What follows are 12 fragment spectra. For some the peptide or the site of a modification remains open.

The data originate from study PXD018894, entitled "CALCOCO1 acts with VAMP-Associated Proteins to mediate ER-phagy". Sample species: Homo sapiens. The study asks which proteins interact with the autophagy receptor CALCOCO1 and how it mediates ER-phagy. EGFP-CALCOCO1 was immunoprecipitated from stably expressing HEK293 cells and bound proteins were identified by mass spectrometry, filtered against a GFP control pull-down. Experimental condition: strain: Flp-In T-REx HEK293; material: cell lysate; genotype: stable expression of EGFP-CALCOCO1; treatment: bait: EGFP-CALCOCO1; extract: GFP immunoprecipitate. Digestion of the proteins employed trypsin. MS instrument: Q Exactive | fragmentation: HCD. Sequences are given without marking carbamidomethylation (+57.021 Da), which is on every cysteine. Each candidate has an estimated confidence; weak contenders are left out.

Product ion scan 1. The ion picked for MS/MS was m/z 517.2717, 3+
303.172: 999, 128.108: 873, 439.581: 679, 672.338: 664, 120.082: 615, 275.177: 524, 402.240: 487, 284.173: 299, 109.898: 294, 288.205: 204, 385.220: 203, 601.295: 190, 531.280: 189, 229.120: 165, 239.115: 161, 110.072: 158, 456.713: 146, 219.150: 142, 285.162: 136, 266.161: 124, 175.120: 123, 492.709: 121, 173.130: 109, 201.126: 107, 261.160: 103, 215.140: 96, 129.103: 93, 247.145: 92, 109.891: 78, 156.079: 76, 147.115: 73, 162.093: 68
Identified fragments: {"110.07": "imm. H", "120.08": "imm. F", "128.11": "a1", "129.10": "y1-H2O", "147.12": "y1", "219.15": "FV-CO internal", "229.12": "VE internal", "239.12": "TH internal", "247.15": "FV internal", "266.16": "y2-H2O", "275.18": "a2", "284.17": "y2", "285.16": "b2-H2O", "303.17": "b2", "385.22": "y3", "402.24": "b3", "531.28": "b4", "601.30": "y5", "672.34": "y6"}
Leading candidate: [+42.0106]-IFVEFSIASETHK (confidence 90%)
Calculated monoisotopic mass: 1548.7824 Da; Species: Homo sapiens; Neutral mass: 1548.793 Da; Residues the ladder does not order: I1-F2, F5-I7, S9-E10

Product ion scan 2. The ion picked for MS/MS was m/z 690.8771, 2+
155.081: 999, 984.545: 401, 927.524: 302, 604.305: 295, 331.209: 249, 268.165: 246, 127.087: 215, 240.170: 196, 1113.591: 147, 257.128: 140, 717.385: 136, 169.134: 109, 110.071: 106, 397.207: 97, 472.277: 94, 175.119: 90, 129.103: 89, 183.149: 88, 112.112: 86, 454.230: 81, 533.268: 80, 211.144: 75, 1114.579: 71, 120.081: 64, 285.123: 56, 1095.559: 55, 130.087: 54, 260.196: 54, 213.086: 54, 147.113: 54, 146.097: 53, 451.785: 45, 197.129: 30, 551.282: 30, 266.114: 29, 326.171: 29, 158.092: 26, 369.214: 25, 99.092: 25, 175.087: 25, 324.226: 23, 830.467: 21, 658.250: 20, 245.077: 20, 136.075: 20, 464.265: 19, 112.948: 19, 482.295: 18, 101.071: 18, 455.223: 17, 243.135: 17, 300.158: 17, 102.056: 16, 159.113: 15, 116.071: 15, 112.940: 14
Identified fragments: {"102.06": "imm. E", "127.09": "a2", "155.08": "b2", "158.09": "y1-NH3", "175.12": "y1", "183.15": "PL-CO internal", "211.14": "PL internal", "240.17": "a3", "243.14": "IE internal", "268.17": "b3", "324.23": "PLL internal", "331.21": "y3", "369.21": "a4", "397.21": "b4", "454.23": "b5", "464.27": "y9^2", "482.30": "PLLAS internal", "533.27": "y5", "551.28": "b6", "604.31": "y6", "717.39": "y7", "830.47": "y8", "927.52": "y9", "984.55": "y10", "1113.59": "y11"}
Leading candidate: [+26.0157]-AGIEGPLLASDVGR (confidence 90%)
Calculated monoisotopic mass: 1379.7409 Da; Species: Homo sapiens; Neutral mass: 1379.740 Da; Residues the ladder does not order: A1-G2, S10-D11, V12-G13

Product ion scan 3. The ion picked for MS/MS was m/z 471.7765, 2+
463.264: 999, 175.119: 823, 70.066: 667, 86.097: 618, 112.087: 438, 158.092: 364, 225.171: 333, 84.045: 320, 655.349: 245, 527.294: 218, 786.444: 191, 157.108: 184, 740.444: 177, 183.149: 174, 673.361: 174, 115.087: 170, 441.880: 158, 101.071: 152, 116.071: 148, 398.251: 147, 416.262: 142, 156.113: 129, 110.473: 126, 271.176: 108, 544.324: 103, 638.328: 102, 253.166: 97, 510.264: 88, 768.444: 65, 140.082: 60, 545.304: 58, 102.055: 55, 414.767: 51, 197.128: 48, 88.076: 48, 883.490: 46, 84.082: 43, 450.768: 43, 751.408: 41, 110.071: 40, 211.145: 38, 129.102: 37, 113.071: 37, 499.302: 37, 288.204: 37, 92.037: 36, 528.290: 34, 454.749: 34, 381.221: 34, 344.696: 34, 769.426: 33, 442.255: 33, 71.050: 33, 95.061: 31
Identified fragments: {"84.05": "imm. E-H2O", "86.10": "imm. L/I", "101.07": "imm. Q", "102.06": "imm. E", "112.09": "imm. R-NH3", "157.11": "y1-H2O", "158.09": "y1-NH3", "175.12": "y1", "253.17": "b2-NH3", "271.18": "y2-NH3", "288.20": "y2", "381.22": "b3-NH3", "398.25": "b3", "416.26": "y3", "463.26": "parent-NH3^2", "499.30": "a4", "510.26": "b4-NH3", "527.29": "b4", "545.30": "y4", "638.33": "b5-NH3", "655.35": "b5", "673.36": "y5", "740.44": "a6", "751.41": "b6-NH3", "768.44": "b6", "769.43": "y6-NH3", "786.44": "y6"}
Leading candidate: RIQEQLR (confidence 90%)
Calculated monoisotopic mass: 941.5407 Da; Neutral mass: 941.538 Da; Residues the ladder does not order: none

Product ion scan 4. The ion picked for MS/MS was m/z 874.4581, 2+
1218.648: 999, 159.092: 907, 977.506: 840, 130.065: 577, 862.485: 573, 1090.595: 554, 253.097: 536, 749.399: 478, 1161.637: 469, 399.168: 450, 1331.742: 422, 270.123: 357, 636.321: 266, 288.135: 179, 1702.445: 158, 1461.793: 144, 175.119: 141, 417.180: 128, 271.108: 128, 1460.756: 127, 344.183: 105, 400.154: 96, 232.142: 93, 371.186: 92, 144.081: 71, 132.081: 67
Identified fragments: {"159.09": "imm. W", "175.12": "y1", "232.14": "y2", "270.12": "b2-H2O", "288.14": "b2", "344.18": "TEL internal", "399.17": "b3-H2O", "417.18": "b3", "636.32": "y5", "749.40": "y6", "862.49": "y7", "977.51": "y8", "1090.60": "y9", "1161.64": "y10", "1218.65": "y11", "1331.74": "y12"}
Leading candidate: WTELGALDILQM[+31.9898]LGR (confidence 85%) / something else (confidence 15%)
Calculated monoisotopic mass: 1746.8975 Da; Species: Homo sapiens; Neutral mass: 1746.902 Da; Residues the ladder does not order: W1-T2, Q11-L13

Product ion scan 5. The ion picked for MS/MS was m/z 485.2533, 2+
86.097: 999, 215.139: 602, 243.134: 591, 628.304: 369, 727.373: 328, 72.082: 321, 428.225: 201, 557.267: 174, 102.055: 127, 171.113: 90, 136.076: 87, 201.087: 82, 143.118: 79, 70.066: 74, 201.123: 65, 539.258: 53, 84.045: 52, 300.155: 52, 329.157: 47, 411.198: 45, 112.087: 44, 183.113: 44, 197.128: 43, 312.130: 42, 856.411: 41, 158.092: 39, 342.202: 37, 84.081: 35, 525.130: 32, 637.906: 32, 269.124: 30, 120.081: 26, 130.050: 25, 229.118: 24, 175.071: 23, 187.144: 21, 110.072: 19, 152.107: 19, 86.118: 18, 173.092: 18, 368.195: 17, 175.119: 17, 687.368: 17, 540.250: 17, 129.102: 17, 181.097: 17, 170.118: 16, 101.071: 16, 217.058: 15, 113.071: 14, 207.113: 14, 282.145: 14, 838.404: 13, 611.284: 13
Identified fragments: {"72.08": "imm. V", "84.05": "imm. E-H2O", "86.10": "imm. L/I", "102.06": "imm. E", "112.09": "imm. R-NH3", "143.12": "VA-CO internal", "158.09": "y1-NH3", "171.11": "VA internal", "173.09": "AE-CO internal", "175.12": "y1", "201.09": "AE internal", "201.12": "EV-CO internal", "215.14": "a2", "229.12": "EV internal", "243.13": "b2", "282.15": "EVA-H2O internal", "300.16": "EVA internal", "312.13": "y3-NH3", "329.16": "y3", "342.20": "b3", "411.20": "y4-NH3", "428.23": "y4", "539.26": "y5-H2O", "557.27": "y5", "611.28": "y6-NH3", "628.30": "y6", "727.37": "y7", "838.40": "y8-H2O", "856.41": "y8"}
Leading candidate: LEVAEVN[-17.0265]GR (confidence 75%) / something else (confidence 25%)
Neutral mass: 968.492 Da

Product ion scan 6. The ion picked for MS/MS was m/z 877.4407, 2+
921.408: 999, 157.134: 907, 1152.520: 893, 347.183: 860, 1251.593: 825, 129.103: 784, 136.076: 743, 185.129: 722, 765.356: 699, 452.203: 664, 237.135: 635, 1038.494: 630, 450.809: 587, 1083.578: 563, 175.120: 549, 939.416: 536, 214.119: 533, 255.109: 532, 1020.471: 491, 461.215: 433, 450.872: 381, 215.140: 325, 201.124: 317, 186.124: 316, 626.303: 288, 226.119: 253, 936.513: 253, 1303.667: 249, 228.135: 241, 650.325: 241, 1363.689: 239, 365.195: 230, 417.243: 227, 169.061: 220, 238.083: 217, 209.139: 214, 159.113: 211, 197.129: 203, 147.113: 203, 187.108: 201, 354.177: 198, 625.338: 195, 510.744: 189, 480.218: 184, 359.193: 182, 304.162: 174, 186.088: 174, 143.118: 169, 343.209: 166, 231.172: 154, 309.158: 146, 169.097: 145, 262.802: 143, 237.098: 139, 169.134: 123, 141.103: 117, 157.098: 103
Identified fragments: {"209.14": "a2", "231.17": "y2", "237.14": "b2", "347.18": "b3-H2O", "365.20": "b3", "461.22": "b9-H2O^2", "480.22": "b4", "510.74": "b10-H2O^2", "626.30": "b12^2", "650.33": "b6", "765.36": "b7", "921.41": "b9-H2O", "939.42": "b9", "1020.47": "b10-H2O", "1038.49": "b10", "1152.52": "b11", "1251.59": "b12"}
Leading candidate: HVQN[+0.9840]GLDSSVNVQGSVL (confidence 98%)
Calculated monoisotopic mass: 1752.8642 Da; Species: Homo sapiens; Neutral mass: 1752.867 Da; Residues the ladder does not order: H1-V2, G5-L6, Q13-S15, V16-L17

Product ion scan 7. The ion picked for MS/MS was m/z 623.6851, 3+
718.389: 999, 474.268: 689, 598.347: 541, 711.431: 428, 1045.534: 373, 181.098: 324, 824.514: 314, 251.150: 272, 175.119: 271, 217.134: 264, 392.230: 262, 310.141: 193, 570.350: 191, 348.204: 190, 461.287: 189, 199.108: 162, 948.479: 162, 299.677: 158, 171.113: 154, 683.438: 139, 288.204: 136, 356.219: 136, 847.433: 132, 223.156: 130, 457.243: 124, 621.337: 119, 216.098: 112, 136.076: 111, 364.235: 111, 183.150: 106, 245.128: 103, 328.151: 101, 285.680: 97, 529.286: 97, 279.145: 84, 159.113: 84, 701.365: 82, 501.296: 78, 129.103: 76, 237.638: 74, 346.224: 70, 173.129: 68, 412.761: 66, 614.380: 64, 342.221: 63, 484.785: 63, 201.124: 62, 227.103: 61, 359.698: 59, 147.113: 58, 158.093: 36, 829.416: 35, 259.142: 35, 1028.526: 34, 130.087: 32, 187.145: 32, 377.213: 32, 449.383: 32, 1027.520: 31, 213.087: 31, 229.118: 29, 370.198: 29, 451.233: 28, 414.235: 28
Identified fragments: {"158.09": "y1-NH3", "171.11": "PT-CO internal", "175.12": "y1", "181.10": "PT-H2O internal", "183.15": "a2", "199.11": "PT internal", "217.13": "PF-CO internal", "223.16": "LH-CO internal", "227.10": "EP internal", "237.64": "y4^2", "245.13": "PF internal", "251.15": "LH internal", "259.14": "y2-NH3", "299.68": "b5^2", "310.14": "PTE-H2O internal", "328.15": "PTE internal", "348.20": "b3", "356.22": "b6^2", "359.70": "y6^2", "364.24": "LHL internal", "377.21": "y3", "412.76": "b7^2", "457.24": "y4-NH3", "461.29": "b4", "474.27": "y4", "501.30": "LHLH internal", "570.35": "a5", "598.35": "b5", "621.34": "y5", "683.44": "a6", "701.37": "y6-NH3", "711.43": "b6", "718.39": "y6", "824.51": "b7", "829.42": "y7-H2O", "847.43": "y7", "948.48": "y8", "1027.52": "y9-H2O", "1028.53": "y9-H2O M+1", "1045.53": "y9"}
Leading candidate: PLHLHIIPTEPFPTTR (confidence 99%)
Calculated monoisotopic mass: 1868.0309 Da; Species: Homo sapiens; Neutral mass: 1868.033 Da; Residues the ladder does not order: P1-H3

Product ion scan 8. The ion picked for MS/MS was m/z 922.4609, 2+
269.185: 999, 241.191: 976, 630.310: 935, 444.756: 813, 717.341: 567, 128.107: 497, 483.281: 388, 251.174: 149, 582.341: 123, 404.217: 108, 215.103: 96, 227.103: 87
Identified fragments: {"128.11": "a1", "215.10": "VD internal", "227.10": "PE internal", "241.19": "a2", "251.17": "b2-H2O", "269.19": "b2", "404.22": "y3", "483.28": "b4", "630.31": "y5", "717.34": "y6"}
Leading candidate: [+42.0106]-LLVDVDESTLSPEEQK (confidence 40%) / something else (confidence 60%)
Neutral mass: 1842.907 Da

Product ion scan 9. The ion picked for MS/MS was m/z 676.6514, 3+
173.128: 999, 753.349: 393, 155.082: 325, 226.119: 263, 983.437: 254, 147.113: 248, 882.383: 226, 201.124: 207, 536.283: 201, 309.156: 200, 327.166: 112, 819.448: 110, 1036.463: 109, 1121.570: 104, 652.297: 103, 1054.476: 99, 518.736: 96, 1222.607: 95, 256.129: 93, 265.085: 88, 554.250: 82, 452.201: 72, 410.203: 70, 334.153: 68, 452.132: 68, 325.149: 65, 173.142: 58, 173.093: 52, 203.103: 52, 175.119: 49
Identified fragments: {"147.11": "y1", "155.08": "PG internal", "173.09": "AT internal", "173.13": "a2", "201.12": "b2", "203.10": "TT internal", "226.12": "PGA internal", "265.09": "TM[+31.9898] internal", "327.17": "PGAT internal", "518.74": "y9-H2O^2", "554.25": "y10-H2O^2", "652.30": "y5", "753.35": "y6", "882.38": "y7", "983.44": "y8", "1036.46": "y9-H2O", "1054.48": "y9"}
Leading candidate: TVPGATTTSSAATETM[+31.9898]ENVK (confidence 35%) / something else (confidence 65%)
Neutral mass: 2026.932 Da

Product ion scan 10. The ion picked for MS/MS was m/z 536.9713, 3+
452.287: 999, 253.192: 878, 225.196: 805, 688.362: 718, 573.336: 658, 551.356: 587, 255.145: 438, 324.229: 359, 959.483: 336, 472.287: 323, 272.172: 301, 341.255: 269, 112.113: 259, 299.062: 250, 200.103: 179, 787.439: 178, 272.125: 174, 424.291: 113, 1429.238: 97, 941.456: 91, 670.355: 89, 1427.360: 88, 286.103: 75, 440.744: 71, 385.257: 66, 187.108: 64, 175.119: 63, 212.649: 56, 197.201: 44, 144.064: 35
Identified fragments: {"112.11": "a1", "175.12": "y1", "200.10": "AQ internal", "225.20": "a2", "253.19": "b2", "255.15": "y2-NH3", "272.13": "VGD internal", "272.17": "y2", "324.23": "b3", "385.26": "y3", "424.29": "a4", "452.29": "b4", "472.29": "y4", "551.36": "b5", "573.34": "y5", "670.36": "y6-H2O", "688.36": "y6", "787.44": "y7", "959.48": "y9"}
Leading candidate: [+26.0157]-ILAQVVGDVDTSLPR (confidence 90%)
Calculated monoisotopic mass: 1607.8883 Da; Species: Homo sapiens; Neutral mass: 1607.892 Da; Residues the ladder does not order: I1-L2, G7-D8

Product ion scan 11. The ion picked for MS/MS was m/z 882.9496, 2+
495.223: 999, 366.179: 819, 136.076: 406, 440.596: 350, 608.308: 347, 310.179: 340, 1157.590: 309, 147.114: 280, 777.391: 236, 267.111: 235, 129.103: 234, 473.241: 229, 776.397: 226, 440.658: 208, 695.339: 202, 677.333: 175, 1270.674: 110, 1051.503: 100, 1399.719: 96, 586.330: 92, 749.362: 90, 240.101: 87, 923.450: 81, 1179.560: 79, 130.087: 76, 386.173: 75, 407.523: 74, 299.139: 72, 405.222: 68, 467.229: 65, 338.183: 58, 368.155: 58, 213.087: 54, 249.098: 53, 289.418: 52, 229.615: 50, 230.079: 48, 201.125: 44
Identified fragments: {"129.10": "y1-H2O", "130.09": "y1-NH3", "136.08": "imm. Y", "147.11": "y1", "201.13": "a2", "249.10": "HE-H2O internal", "267.11": "HE internal", "310.18": "y2", "338.18": "a3", "366.18": "b3", "467.23": "a4", "473.24": "y3", "495.22": "b4", "586.33": "y4", "608.31": "b5", "677.33": "b6-H2O", "695.34": "b6", "776.40": "b7-H2O", "923.45": "b8", "1051.50": "b9", "1157.59": "y9", "1179.56": "b10", "1270.67": "y10", "1399.72": "y11"}
Leading candidate: [+27.9949]-SIHELSVEQQLYYK (confidence 70%) / S[+27.9949]IHELSVEQQLYYK (confidence 15%) / something else (confidence 15%)
The peaks do not settle the modification site.
Species: Homo sapiens; Neutral mass: 1763.885 Da

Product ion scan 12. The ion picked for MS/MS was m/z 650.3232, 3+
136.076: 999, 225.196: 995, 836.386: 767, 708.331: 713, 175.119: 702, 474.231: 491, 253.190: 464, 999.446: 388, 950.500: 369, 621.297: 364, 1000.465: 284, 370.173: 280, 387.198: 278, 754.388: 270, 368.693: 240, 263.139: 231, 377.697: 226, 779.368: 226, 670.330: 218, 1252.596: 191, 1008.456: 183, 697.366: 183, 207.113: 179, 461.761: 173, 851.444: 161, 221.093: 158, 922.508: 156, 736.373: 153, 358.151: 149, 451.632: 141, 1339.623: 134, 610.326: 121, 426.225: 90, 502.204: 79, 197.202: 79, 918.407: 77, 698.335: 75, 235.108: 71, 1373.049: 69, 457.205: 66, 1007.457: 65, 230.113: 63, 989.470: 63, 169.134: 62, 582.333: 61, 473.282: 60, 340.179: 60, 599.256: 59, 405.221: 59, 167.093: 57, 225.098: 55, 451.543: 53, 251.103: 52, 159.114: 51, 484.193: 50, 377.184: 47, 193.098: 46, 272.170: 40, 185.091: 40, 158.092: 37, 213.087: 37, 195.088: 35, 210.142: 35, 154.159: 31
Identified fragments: {"136.08": "imm. Y", "158.09": "y1-NH3", "167.09": "GH-CO internal", "175.12": "y1", "185.09": "SP internal", "193.10": "YG-CO internal", "195.09": "GH internal", "207.11": "SF-CO internal", "213.09": "PD internal", "221.09": "YG internal", "225.10": "HS internal", "225.20": "a2", "235.11": "SF internal", "253.19": "b2", "263.14": "VY internal", "340.18": "b6-H2O^2", "358.15": "YGH internal", "368.69": "b7-H2O^2", "370.17": "y3-NH3", "377.70": "b7^2", "387.20": "y3", "426.23": "b8^2", "457.21": "y4-NH3", "473.28": "b4", "474.23": "y4", "610.33": "b5", "621.30": "y5", "697.37": "b6", "708.33": "y6", "736.37": "b7-H2O", "754.39": "b7", "779.37": "y7", "836.39": "y8", "851.44": "b8", "922.51": "a9", "950.50": "b9", "999.45": "y9", "1252.60": "y12", "1339.62": "y13"}
Leading candidate: [+26.0157]-ILYGHSGPVYGASFSPDR (confidence 85%) / something else (confidence 15%)
Calculated monoisotopic mass: 1947.9479 Da; Species: Homo sapiens; Neutral mass: 1947.948 Da; Residues the ladder does not order: I1-L2, Y3-G4, P16-D17